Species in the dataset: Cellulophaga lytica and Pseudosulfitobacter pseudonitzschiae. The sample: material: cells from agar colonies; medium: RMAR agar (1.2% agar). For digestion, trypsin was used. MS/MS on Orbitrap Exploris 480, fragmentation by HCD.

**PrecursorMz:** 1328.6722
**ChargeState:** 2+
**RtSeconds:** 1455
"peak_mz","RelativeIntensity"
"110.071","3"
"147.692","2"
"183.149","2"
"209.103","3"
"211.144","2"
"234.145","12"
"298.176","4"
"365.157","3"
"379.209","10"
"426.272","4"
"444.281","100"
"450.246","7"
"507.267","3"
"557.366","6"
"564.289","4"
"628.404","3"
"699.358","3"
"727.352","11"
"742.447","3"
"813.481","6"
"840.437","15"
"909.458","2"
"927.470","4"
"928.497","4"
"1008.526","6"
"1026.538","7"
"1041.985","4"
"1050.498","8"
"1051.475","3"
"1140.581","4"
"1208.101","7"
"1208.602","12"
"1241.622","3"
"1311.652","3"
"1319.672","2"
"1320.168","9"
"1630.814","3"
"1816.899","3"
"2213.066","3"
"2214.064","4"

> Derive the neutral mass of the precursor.
2655.330 Da; that is (m/z − 1.00728) times 2.

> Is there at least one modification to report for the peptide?
The answer is no.

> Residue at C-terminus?
Lysine, symbol K.

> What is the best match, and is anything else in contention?
* IQHAGGYISVNTSGNTQDANAIPISK, probability 99%

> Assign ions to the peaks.
110.071 imm H | 183.149 IP-CO internal | 209.103 HA internal | 211.144 IP internal | 234.145 y2 | 298.176 PIS internal | 379.209 b3 | 426.272 y4-H2O | 444.281 y4 | 450.246 b4 | 507.267 b5 | 557.366 y5 | 564.289 b6 | 628.404 y6 | 699.358 y14-H2O++ | 727.352 b7 | 742.447 y7 | 813.481 y8 | 840.437 b8 | 909.458 b9-H2O | 927.470 b9 | 1008.526 b10-H2O | 1026.538 b10 | 1041.985 b21-NH3++ | 1050.498 b21++ | 1140.581 b11 | 1208.101 y24++ | 1208.602 y24++ isotope | 1241.622 b12 | 1319.672 p-H2O++ | 1320.168 p-NH3++ | 1630.814 y16 | 1816.899 y18 | 2213.066 b22 | 2214.064 b22 isotope

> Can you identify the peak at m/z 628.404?
That's y6 at m/z 628.404, in other words the last 6 residues (AIPISK), charge 1+.